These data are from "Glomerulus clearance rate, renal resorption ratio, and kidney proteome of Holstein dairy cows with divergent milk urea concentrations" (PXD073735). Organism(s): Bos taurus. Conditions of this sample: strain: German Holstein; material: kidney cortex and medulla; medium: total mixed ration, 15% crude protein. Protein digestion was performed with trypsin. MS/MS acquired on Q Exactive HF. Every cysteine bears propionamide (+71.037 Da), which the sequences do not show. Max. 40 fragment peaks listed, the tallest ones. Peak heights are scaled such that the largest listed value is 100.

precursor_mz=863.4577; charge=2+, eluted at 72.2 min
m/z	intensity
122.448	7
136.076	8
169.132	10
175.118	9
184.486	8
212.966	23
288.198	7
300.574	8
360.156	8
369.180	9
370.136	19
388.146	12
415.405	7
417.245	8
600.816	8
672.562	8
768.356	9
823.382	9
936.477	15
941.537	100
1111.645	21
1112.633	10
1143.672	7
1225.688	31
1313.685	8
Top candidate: DANSINGIPNITVEIR
P(correct): 0.90
Other contenders: nothing close
Modified residues: none
Elemental formula: C73H124N22O26
Precursor error: -2.8 ppm
Matched intensity: 57%
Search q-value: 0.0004
Fragment ions:
175.12: y1
417.25: y3
941.54: y8
1111.65: y10
1225.69: y11
388.15: b4
370.14: b4-H2O
768.36: b8-NH3